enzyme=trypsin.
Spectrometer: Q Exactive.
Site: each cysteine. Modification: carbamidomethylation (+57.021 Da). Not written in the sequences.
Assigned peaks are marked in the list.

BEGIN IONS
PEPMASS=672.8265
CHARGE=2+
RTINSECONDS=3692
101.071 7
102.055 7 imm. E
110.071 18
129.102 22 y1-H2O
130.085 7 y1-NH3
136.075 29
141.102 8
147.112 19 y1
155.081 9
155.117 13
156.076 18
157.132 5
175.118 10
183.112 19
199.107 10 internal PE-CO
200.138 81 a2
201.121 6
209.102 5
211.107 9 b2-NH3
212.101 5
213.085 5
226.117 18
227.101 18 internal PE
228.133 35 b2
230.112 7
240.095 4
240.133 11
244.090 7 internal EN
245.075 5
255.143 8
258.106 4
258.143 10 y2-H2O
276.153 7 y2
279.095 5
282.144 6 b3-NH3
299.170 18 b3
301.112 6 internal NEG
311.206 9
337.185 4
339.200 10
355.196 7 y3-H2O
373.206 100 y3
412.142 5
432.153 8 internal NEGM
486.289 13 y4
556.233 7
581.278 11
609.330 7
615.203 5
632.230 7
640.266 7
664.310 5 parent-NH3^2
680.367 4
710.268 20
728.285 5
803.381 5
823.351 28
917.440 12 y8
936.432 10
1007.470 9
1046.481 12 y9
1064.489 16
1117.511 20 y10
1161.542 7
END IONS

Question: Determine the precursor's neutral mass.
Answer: From (m/z − 1.00728) × 2 we get 1343.638 Da.

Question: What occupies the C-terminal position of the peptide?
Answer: K (lysine).

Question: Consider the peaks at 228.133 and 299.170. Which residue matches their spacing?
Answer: Observed 71.037, residue mass 71.037, matched to alanine (A).

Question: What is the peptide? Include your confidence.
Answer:
  NLAENEGMIPEK (confidence 99%)